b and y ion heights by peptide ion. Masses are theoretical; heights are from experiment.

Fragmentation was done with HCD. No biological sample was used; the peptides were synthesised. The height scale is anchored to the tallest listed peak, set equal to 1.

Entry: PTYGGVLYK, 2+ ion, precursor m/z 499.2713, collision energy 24
799.435	1.000 [y(7)]
900.483	0.599 [y(8)]
199.108	0.446 [b(2)]
636.372	0.282 [y(6)]
310.176	0.111 [y(2)]
147.113	0.086 [y(1)]
688.366	0.078 [b(7)]
423.260	0.054 [y(3)]
575.282	0.051 [b(6)]
579.350	0.044 [y(5)]
851.430	0.041 [b(8)]
362.171	0.040 [b(3)]
450.745	0.022 [y(8)^2]
400.221	0.020 [y(7)^2]
419.193	0.019 [b(4)]
522.329	0.011 [y(4)]
476.214	0.004 [b(5)]

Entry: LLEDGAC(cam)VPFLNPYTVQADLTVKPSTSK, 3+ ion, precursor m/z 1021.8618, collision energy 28
1103.591	1.000 [y(20)^2]
519.277	0.243 [y(5)]
227.175	0.175 [b(2)]
858.403	0.170 [b(8)]
867.967	0.136 [y(16)^2]
1153.126	0.124 [y(21)^2]
647.372	0.117 [y(6)]
1233.141	0.108 [y(22)^2]
924.989	0.102 [y(17)^2]
599.304	0.087 [b(6)]
759.334	0.076 [b(7)]
1274.695	0.067 [y(12)]
1734.927	0.066 [y(16)]
1146.636	0.059 [y(11)]
471.245	0.055 [b(4)]
356.218	0.055 [b(3)]
847.488	0.050 [y(8)]
1075.599	0.046 [y(10)]
981.531	0.044 [y(18)^2]
1354.684	0.043 [y(25)^2]
1297.170	0.043 [y(24)^2]
960.572	0.039 [y(9)]
1373.763	0.036 [y(13)]
746.441	0.033 [y(7)]
1474.811	0.029 [y(14)]
1329.651	0.029 [b(12)]
1268.659	0.025 [y(23)^2]
528.266	0.022 [b(5)]
1055.065	0.021 [y(19)^2]
737.909	0.020 [y(14)^2]
637.851	0.019 [y(12)^2]
1848.970	0.018 [y(17)]
687.385	0.015 [y(13)^2]
480.790	0.015 [y(9)^2]
573.822	0.013 [y(11)^2]
1215.608	0.012 [b(11)]
1102.524	0.012 [b(10)]
234.145	0.011 [y(2)]
335.193	0.011 [y(3)]
1637.875	0.010 [y(15)]
422.225	0.010 [y(4)]
147.113	0.009 [y(1)]
538.303	0.008 [y(10)^2]
424.248	0.004 [y(8)^2]
819.441	0.004 [y(15)^2]

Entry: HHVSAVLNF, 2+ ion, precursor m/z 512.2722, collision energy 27
631.331	1.000 [b(6)]
744.415	0.602 [b(7)]
280.129	0.348 [y(2)]
532.263	0.270 [b(5)]
166.086	0.258 [y(1)]
858.458	0.213 [b(8)]
316.169	0.139 [b(6)^2]
275.125	0.127 [b(2)]
372.711	0.114 [b(7)^2]
429.733	0.081 [b(8)^2]
374.194	0.081 [b(3)]
393.213	0.054 [y(3)]
461.226	0.028 [b(4)]
266.635	0.021 [b(5)^2]

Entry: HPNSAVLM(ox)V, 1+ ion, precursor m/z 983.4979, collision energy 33
235.119	1.000 [b(2)]
606.299	0.416 [b(6)]
507.231	0.255 [b(5)]
378.206	0.203 [y(3)]
719.383	0.197 [b(7)]

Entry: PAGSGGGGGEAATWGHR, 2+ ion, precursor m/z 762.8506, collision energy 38
169.097	1.000 [b(2)]
798.401	0.950 [y(7)]
226.119	0.829 [b(3)]
1212.550	0.814 [y(13)]
1356.604	0.736 [y(15)]
175.119	0.728 [y(1)]
1155.529	0.712 [y(12)]
656.326	0.675 [y(5)]
369.199	0.645 [y(3)]
1098.508	0.609 [y(11)]
727.363	0.604 [y(6)]
555.279	0.548 [y(4)]
1041.486	0.535 [y(10)]
984.465	0.461 [y(9)]
1427.641	0.357 [y(16)]
1299.583	0.341 [y(14)]
927.443	0.291 [y(8)]
313.151	0.246 [b(4)]
312.178	0.241 [y(2)]
606.779	0.100 [y(13)^2]
678.806	0.093 [y(15)^2]
714.324	0.084 [y(16)^2]
650.295	0.075 [y(14)^2]
578.268	0.073 [y(12)^2]
370.172	0.053 [b(5)]
970.422	0.047 [b(13)]
521.247	0.042 [y(10)^2]
427.194	0.039 [b(6)]
549.757	0.030 [y(11)^2]
492.736	0.017 [y(9)^2]
464.225	0.016 [y(8)^2]
869.375	0.015 [b(12)]

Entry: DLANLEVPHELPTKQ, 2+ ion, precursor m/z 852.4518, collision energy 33
949.510	1.000 [y(8)]
229.118	0.782 [b(2)]
473.272	0.725 [y(4)]
414.198	0.377 [b(4)]
300.155	0.375 [b(3)]
275.171	0.284 [y(2)]
527.282	0.277 [b(5)]
586.356	0.261 [y(5)]
1177.621	0.217 [y(10)]
1048.579	0.210 [y(9)]
852.446	0.199 [b(8)]
852.457	0.199 [y(7)]
147.076	0.163 [y(1)]
656.325	0.125 [b(6)]
715.398	0.090 [y(6)]
1290.705	0.088 [y(11)]
1118.548	0.079 [b(10)]
1231.632	0.079 [b(11)]
376.219	0.074 [y(3)]
475.259	0.062 [y(8)^2]
1404.748	0.059 [y(12)]
755.393	0.058 [b(7)]
645.856	0.031 [y(11)^2]
702.878	0.030 [y(12)^2]
989.505	0.029 [b(9)]
524.793	0.026 [y(9)^2]
426.732	0.020 [y(7)^2]
1475.785	0.018 [y(13)]
589.314	0.013 [y(10)^2]

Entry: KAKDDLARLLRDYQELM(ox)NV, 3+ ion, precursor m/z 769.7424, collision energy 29
1090.062	1.000 [y(18)^2]
1038.549	0.987 [b(17)^2]
698.407	0.883 [b(12)^2]
965.031	0.843 [b(16)^2]
232.129	0.628 [y(2)]
908.489	0.547 [b(15)^2]
1054.544	0.535 [y(17)^2]
875.469	0.362 [y(14)^2]
671.372	0.307 [b(6)]
1095.570	0.288 [b(18)^2]
932.983	0.281 [y(15)^2]
379.165	0.278 [y(3)]
118.086	0.278 [y(1)]
200.139	0.262 [b(2)]
843.968	0.241 [b(14)^2]
558.288	0.222 [b(5)]
990.496	0.213 [y(16)^2]
742.409	0.210 [b(7)]
443.261	0.101 [b(4)]
912.413	0.086 [y(7)]
492.249	0.067 [y(4)]

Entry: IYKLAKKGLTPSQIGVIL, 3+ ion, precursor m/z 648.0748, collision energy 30
849.519	1.000 [b(16)^2]
799.985	0.829 [b(15)^2]
245.186	0.798 [y(2)]
132.102	0.380 [y(1)]
714.932	0.369 [b(13)^2]
906.061	0.145 [b(17)^2]
771.474	0.130 [b(14)^2]
518.334	0.103 [b(4)]
277.155	0.088 [b(2)]
1116.714	0.074 [b(10)]
589.371	0.073 [b(5)]
405.250	0.067 [b(3)]
826.503	0.037 [y(8)]

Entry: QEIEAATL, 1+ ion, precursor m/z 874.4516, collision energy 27
258.108	1.000 [b(2)]
371.193	0.852 [b(3)]
571.272	0.713 [b(5)]
642.309	0.700 [b(6)]
500.235	0.650 [b(4)]
743.357	0.327 [b(7)]
233.150	0.155 [y(2)]
504.266	0.137 [y(5)]
617.350	0.100 [y(6)]
304.187	0.056 [y(3)]
375.224	0.050 [y(4)]
132.102	0.006 [y(1)]

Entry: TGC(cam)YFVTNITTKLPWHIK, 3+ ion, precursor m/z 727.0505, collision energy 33
680.388	1.000 [y(5)]
319.107	0.819 [b(3)]
849.490	0.723 [y(14)^2]
1123.662	0.606 [y(9)]
726.422	0.599 [y(12)^2]
775.956	0.429 [y(13)^2]
159.076	0.421 [b(2)]
793.472	0.401 [y(6)]
931.022	0.399 [y(15)^2]
147.113	0.322 [y(1)]
260.197	0.322 [y(2)]
1039.548	0.280 [y(17)^2]
1022.615	0.271 [y(8)]
921.567	0.211 [y(7)]
1451.837	0.085 [y(12)]
583.335	0.075 [y(4)]
675.898	0.073 [y(11)^2]
482.170	0.061 [b(4)]

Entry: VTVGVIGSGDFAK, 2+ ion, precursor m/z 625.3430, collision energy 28
794.404	1.000 [y(8)]
681.320	0.988 [y(7)]
950.494	0.663 [y(10)]
357.213	0.429 [b(4)]
201.123	0.397 [b(2)]
1049.563	0.296 [y(11)]
456.282	0.213 [b(5)]
893.473	0.159 [y(9)]
624.299	0.146 [y(6)]
525.285	0.117 [y(11)^2]
365.218	0.089 [y(3)]
537.267	0.084 [y(5)]
569.366	0.045 [b(6)]
1150.610	0.040 [y(12)]
218.150	0.039 [y(2)]
147.113	0.031 [y(1)]
575.809	0.029 [y(12)^2]
447.240	0.026 [y(9)^2]
397.706	0.025 [y(8)^2]
480.245	0.020 [y(4)]
300.192	0.016 [b(3)]
475.751	0.007 [y(10)^2]
626.387	0.007 [b(7)]
885.468	0.005 [b(10)]
1032.536	0.004 [b(11)]
713.419	0.002 [b(8)]

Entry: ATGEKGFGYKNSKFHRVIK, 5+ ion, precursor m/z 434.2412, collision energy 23
173.092	1.000 [b(2)]
492.953	0.446 [y(12)^3]
603.681	0.407 [y(15)^3]
560.983	0.366 [y(14)^3]
564.835	0.349 [y(9)^2]
147.113	0.244 [y(1)]
400.250	0.218 [y(6)^2]
419.591	0.136 [y(10)^3]
376.893	0.115 [y(9)^3]
665.702	0.104 [y(17)^3]
507.814	0.103 [y(8)^2]
628.883	0.102 [y(10)^2]
473.945	0.094 [y(11)^3]
541.975	0.091 [y(13)^3]
652.425	0.057 [y(5)]
260.197	0.056 [y(2)]
646.695	0.051 [y(16)^3]
326.716	0.044 [y(5)^2]
464.298	0.044 [y(7)^2]